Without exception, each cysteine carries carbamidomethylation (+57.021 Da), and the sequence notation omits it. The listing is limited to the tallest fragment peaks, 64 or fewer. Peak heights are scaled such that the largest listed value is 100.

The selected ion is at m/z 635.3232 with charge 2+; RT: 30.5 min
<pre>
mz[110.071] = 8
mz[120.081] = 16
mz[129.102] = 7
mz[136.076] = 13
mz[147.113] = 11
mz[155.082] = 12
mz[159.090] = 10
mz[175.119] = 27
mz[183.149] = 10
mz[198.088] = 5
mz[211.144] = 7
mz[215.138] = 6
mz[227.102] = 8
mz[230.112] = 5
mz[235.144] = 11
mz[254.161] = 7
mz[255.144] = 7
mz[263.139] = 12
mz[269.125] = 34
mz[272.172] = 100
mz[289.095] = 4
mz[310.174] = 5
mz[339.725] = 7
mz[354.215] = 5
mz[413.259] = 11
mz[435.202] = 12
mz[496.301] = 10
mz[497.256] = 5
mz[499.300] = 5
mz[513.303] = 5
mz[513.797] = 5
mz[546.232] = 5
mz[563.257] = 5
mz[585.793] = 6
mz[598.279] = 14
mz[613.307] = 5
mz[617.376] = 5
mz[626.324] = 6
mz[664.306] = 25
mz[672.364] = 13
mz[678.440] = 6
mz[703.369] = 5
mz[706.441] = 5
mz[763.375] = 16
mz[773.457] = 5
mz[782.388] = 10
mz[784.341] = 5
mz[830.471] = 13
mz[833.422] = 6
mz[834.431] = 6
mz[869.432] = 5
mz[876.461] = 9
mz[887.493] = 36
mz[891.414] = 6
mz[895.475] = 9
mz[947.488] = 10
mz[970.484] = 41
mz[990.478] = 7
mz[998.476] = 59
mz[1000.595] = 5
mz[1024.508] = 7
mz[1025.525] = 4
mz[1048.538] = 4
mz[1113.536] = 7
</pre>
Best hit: VYVVDVATEPR, carrying a sodium ion in place of a proton (+21.982 Da) at an undetermined site
Match confidence: 90%
From protein: Methanethiol oxidase (SELENBP1, Q2KJ32)
Protein positions: 104-114
Observed mass: 1268.632 Da
Ions assigned: 272.172 y2 | 998.476 b9 | 970.484 a9 | 175.119 y1 | 598.279 b5 | 136.076 imm Y | 672.364 y6 | 263.139 b2 | 235.144 a2 | 255.144 y2-NH3 | 990.478 y9-NH3 | 254.161 y2-H2O | 891.414 y8-NH3 | 626.324 prec-H2O(2+) | 585.793 y10(2+) | 869.432 b8

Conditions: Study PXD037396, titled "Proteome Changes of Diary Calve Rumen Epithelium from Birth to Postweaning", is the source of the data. Biological source: Bos taurus. Sample conditions: strain: Holstein; material: rumen epithelium. Proteins were proteolysed with trypsin. Fragmentation: HCD; instrument: Q Exactive HF.